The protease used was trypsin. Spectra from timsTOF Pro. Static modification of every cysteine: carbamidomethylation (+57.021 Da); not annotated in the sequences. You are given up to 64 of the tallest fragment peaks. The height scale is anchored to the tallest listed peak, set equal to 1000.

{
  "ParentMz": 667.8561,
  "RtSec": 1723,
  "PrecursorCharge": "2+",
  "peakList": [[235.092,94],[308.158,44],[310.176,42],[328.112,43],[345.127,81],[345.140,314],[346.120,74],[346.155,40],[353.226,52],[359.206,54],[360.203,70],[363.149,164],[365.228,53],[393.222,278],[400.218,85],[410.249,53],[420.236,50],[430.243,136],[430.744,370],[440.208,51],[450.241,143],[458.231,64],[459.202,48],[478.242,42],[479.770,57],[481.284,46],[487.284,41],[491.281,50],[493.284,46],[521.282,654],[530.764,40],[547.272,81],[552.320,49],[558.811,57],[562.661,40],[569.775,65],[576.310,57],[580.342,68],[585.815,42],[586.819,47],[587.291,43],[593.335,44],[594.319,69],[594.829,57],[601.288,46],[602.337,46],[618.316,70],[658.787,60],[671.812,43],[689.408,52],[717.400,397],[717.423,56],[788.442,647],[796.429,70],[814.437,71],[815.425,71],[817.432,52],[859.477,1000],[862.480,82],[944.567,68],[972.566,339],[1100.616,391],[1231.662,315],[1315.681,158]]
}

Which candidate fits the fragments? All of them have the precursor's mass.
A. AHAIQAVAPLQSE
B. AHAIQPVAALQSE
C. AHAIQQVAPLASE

Choice B (AHAIQPVAALQSE).

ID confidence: 99%
Peaks accounted for: y2 235.092, y3-H2O 345.140, y3-NH3 346.120, b7²⁺ 359.206, y3 363.149, a4 365.228, b4 393.222, internal ALQS 400.218, b9²⁺ 430.243, y4-H2O 458.231, y4-NH3 459.202, a5 493.284, b5 521.282, y5 547.272, internal PVAALQ 580.342, b12-NH3²⁺ 585.815, b12²⁺ 594.319, y6-NH3 601.288, y6 618.316, a7 689.408, b7 717.400, b8 788.442, y8-H2O 796.429, y8 814.437, b9 859.477, a10 944.567, b10 972.566, b11 1100.616